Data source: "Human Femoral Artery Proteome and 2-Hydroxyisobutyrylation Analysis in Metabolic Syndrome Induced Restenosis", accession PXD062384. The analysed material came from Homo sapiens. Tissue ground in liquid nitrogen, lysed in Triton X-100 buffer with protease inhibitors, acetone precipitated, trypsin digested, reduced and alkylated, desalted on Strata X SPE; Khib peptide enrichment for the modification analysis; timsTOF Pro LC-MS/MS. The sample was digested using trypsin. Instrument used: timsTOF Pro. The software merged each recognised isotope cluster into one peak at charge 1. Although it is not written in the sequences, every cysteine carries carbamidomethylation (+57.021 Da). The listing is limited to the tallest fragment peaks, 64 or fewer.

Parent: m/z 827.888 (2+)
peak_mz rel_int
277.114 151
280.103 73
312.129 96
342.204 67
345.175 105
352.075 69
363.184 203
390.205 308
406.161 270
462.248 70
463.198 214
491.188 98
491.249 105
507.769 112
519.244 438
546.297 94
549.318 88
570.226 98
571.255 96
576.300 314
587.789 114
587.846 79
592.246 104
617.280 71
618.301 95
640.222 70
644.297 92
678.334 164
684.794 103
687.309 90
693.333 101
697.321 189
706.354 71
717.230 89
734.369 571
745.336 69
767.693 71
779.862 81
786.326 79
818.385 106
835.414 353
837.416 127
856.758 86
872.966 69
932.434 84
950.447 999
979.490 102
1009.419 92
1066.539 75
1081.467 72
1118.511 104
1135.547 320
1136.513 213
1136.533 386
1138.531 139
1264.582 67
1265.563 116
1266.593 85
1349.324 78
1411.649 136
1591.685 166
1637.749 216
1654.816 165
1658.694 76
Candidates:
1. IEFEWN(+0.98)TGTNVDTK | likely
2. IEFEWNTGTNVDTK picked at isotope +1 | unlikely
The 1 Da shift has two readings: isotope or deamidation.
From protein: Apolipoprotein B-100 (APOB, P04114)
Observed mass: 1653.761 Da
Peaks accounted for (first sequence):
m/z 363.184: y3
m/z 462.248: y4
m/z 576.300: y5
m/z 734.369: y7
m/z 835.414: y8
m/z 950.447: y9
m/z 1136.513: y10
m/z 1265.563: y11
m/z 390.205: b3
m/z 519.244: b4
m/z 345.175: y3-H2O
m/z 818.385: y8-NH3
m/z 932.434: y9-H2O
m/z 1118.511: y10-H2O
m/z 687.309: b5-H2O
m/z 491.249: a4
m/z 406.161: internal EFE
m/z 463.198: internal FEW